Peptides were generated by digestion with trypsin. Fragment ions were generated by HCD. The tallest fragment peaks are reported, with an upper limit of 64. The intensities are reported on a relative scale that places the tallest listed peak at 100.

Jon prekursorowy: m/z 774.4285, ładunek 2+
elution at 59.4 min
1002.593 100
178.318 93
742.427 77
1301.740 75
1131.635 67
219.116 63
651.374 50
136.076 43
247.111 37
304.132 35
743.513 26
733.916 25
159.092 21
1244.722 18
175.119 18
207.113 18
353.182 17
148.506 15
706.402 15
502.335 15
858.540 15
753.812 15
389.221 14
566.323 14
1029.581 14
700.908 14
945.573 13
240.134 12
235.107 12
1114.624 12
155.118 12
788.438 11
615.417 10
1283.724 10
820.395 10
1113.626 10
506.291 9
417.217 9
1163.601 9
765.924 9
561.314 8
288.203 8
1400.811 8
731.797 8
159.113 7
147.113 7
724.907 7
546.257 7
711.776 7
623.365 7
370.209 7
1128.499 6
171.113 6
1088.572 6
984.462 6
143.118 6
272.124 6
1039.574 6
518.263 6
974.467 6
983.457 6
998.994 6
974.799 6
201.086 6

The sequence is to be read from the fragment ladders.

The precursor at m/z 774.4285, charge 2+, has a neutral mass of 1546.842 Da.

We read the y series from the C-terminus, starting from water plus a proton (19.018):
y1 175.119: +156.101 = R
y2 288.203: +113.084 = L/I
y4 502.335: +214.132 = possibly L/I + T (order not shown)
y5 615.417: +113.082 = L/I
y6 743.513: +128.096 = K
y7 858.540: +115.027 = D
y8 945.573: +87.033 = S
y9 1002.593: +57.020 = G
y10 1131.635: +129.042 = E
y11 1244.722: +113.087 = L/I
y12 1301.740: +57.018 = G
y13 1400.811: +99.071 = V
Remaining mass between the last y ion and MH+: 147.04 = M(+15.99)

b ions in order from the N-terminus, measured from a proton (1.007):
b2 247.111: +246.104 = possibly M(+15.99) + V (order not shown)
b3 304.132: +57.021 = G
b4 417.217: +113.085 = L/I
b5 546.257: +129.040 = E

These singly charged ions give only part of the sequence: M(+15.99)VGLEGSDKL[214.132]LR. Read L as L or I.

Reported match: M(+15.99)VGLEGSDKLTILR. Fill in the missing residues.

Gap 214.132 -> TI (214.132)
The whole peptide comes to 1546.839 Da, against 1546.842 measured.

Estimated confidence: near certain, 99%
Assignments:
1002.593	y9
742.427	p-CH4SO 2+
1301.740	y12
1131.635	y10
219.116	a2
651.374	y12 2+
247.111	b2
304.132	b3
743.513	y6
1244.722	y11
175.119	y1
502.335	y4
858.540	y7
389.221	a4
566.323	y10 2+
700.908	y13 2+
945.573	y8
240.134	b3-CH4SO
1114.624	y10-H2O isotope
615.417	y5
1283.724	y12-H2O
1113.626	y10-H2O
417.217	b4
288.203	y2
1400.811	y13
546.257	b5
171.113	int. GL
143.118	int. GL-CO
518.263	a5